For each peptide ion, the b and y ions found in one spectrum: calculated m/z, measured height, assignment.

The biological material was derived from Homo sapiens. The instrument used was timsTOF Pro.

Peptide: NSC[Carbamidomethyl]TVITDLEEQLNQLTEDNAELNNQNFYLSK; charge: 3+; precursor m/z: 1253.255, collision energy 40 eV
1248.604 / 999 = y21++
675.313 / 710 = b6
657.361 / 599 = y5
347.229 / 584 = y3
463.161 / 562 = b4
835.394 / 400 = y14++
1240.632 / 385 = y10
1127.548 / 318 = y9

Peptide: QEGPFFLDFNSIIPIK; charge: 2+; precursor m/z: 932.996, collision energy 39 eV
819.404 / 999 = b7
934.430 / 836 = b8
1159.672 / 762 = y10
470.334 / 674 = y4
1306.741 / 599 = y11
315.130 / 577 = b3
784.493 / 503 = y7
706.320 / 466 = b6
670.450 / 422 = y6
357.250 / 355 = y3
1046.588 / 274 = y9
559.251 / 67 = b5

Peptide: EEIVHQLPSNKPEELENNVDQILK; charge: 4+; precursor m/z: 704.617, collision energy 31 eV
872.449 / 999 = b15++
616.366 / 881 = y5
1158.061 / 854 = b20++
936.971 / 768 = b16++
751.386 / 655 = b13++
993.992 / 639 = b17++
849.446 / 623 = b7
1051.013 / 618 = b18++
501.340 / 516 = y4
984.008 / 500 = y17++
373.281 / 483 = y3
608.304 / 451 = b5
935.481 / 446 = y16++
736.362 / 430 = b6
829.478 / 424 = y7
943.521 / 295 = y8
815.907 / 269 = b14++
715.435 / 247 = y6

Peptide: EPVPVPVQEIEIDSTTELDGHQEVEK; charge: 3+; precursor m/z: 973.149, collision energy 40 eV
471.220 / 999 = y8++
850.902 / 602 = y15++
1198.577 / 591 = y21++
423.224 / 586 = b4
504.266 / 575 = y4
826.405 / 548 = y7
1183.559 / 548 = y10
522.292 / 457 = b5
632.325 / 414 = y5
975.515 / 381 = b9
915.424 / 349 = y16++
1296.637 / 338 = y23++
941.432 / 274 = y8
326.171 / 258 = b3
1248.111 / 258 = y22++
1054.516 / 204 = y9
769.384 / 118 = y6
1088.599 / 70 = b10

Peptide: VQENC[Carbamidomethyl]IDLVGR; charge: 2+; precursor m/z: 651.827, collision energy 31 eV
444.293 / 999 = y4
672.404 / 819 = y6
228.134 / 715 = b2
232.140 / 699 = y2
946.477 / 623 = y8
559.320 / 579 = y5
1075.520 / 547 = y9
832.435 / 431 = y7
357.177 / 304 = b3
471.220 / 300 = b4
631.250 / 264 = b5
859.361 / 244 = b7
1071.514 / 208 = b9
1203.579 / 208 = y10
744.334 / 172 = b6
331.209 / 152 = y3
972.445 / 40 = b8